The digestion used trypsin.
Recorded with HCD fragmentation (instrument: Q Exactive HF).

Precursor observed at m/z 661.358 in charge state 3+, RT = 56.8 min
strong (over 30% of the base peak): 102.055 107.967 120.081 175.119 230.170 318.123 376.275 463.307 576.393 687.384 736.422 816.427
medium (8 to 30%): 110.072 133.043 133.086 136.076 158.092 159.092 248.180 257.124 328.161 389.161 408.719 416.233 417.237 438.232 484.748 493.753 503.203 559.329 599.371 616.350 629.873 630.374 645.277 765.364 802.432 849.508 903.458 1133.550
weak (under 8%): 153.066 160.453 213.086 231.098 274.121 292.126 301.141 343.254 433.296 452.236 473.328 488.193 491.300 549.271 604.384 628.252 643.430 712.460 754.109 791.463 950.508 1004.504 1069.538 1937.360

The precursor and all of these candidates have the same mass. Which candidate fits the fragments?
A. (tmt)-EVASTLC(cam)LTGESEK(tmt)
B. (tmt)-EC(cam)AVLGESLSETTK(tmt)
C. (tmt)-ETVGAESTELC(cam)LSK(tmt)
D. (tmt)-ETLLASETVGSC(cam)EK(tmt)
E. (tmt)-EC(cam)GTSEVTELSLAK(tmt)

C

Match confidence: 0.99
Identified fragments: y2 = 463.307; whole tag = 230.170; y1 = 376.275; b5 = 687.384; imm. E = 102.055; y3 = 576.393; b6 = 816.427; y4 = 736.422; b4 = 616.350; imm. C(cam) = 133.043; b3 = 559.329; y5 = 849.508; b9 = 1133.550; b7 = 903.458; b8 = 1004.504